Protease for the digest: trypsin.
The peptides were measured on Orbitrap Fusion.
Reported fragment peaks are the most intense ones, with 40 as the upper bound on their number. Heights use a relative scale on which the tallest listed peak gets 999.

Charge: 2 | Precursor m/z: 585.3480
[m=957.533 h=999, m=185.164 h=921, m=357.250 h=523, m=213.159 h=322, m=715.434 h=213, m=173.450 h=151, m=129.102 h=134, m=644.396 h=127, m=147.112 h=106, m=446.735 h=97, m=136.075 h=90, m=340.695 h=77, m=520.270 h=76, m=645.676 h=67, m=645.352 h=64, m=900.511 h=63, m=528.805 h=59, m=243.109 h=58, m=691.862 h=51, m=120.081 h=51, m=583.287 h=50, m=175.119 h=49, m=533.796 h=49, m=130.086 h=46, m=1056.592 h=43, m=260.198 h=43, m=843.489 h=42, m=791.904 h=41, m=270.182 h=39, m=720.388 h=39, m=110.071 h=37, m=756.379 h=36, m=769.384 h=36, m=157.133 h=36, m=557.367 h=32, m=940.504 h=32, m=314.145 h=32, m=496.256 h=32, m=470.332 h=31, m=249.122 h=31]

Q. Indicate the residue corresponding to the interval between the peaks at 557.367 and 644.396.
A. Difference 87.029, in line with serine (S) (residue mass 87.032).

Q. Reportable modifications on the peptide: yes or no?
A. No reportable modification.

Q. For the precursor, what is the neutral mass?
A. A neutral mass of 1168.681 Da follows from (m/z − 1.00728) × 2.

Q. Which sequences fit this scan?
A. LVGGQASSIPLK
Confidence: very strong

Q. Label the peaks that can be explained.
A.
| m/z | ion |
|---|---|
| 957.533 | y10 |
| 185.164 | a2 |
| 357.250 | y3 |
| 213.159 | b2 |
| 715.434 | y7 |
| 129.102 | y1-H2O |
| 644.396 | y6 |
| 147.112 | y1 |
| 900.511 | y9 |
| 528.805 | y11++ |
| 243.109 | int(GGQ) |
| 130.086 | y1-NH3 |
| 1056.592 | y11 |
| 260.198 | y2 |
| 843.489 | y8 |
| 270.182 | b3 |
| 557.367 | y5 |
| 940.504 | y10-NH3 |
| 314.145 | int(GGQA) |
| 470.332 | y4 |

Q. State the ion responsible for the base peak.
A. You are looking at y10 at m/z 957.533, which corresponds to the last 10 residues (GGQASSIPLK), charge 1+.

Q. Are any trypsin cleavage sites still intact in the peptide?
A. The peptide contains none.